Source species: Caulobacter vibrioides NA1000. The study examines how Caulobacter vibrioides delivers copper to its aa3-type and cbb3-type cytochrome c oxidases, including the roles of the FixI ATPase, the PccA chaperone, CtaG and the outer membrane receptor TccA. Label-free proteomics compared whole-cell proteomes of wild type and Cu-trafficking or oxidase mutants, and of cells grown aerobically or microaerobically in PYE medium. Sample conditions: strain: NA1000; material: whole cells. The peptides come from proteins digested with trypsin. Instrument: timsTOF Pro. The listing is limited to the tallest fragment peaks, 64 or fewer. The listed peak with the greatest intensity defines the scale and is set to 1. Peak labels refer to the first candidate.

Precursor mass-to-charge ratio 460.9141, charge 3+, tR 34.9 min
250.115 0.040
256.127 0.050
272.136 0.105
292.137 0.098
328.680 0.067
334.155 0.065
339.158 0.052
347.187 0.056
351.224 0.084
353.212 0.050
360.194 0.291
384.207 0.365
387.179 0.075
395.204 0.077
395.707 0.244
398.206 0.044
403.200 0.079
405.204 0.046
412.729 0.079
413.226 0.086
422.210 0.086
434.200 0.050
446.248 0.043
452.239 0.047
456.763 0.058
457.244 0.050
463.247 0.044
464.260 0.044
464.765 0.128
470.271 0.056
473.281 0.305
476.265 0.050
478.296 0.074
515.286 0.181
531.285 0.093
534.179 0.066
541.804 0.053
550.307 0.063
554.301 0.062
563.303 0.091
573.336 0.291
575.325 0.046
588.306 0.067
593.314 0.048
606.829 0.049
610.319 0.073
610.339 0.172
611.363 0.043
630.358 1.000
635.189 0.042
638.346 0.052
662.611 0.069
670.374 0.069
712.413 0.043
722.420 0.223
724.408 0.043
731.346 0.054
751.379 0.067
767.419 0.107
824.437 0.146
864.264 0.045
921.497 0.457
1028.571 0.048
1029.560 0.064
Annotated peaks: 360.194 is y4; 473.281 is y5 +I; 610.339 is y6 +H; 464.260 is y9²⁺ +GFL; 1028.571 is y10 +T; 563.303 is y11²⁺ +P; 606.829 is y12²⁺ +S; 256.127 is b3 +APS; 593.314 is y6-NH3; 554.301 is y11-H2O²⁺
Call: APSPTGFLHIGGAR [probable]
Modifications: none | Calculated monoisotopic mass: 1379.7310 Da | Intensity explained: 17% | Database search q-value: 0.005 | Taxon: Caulobacter vibrioides | Observed mass: 1379.720 Da | Order not shown by the fragments: A1-P2, G6-L8, G11-R14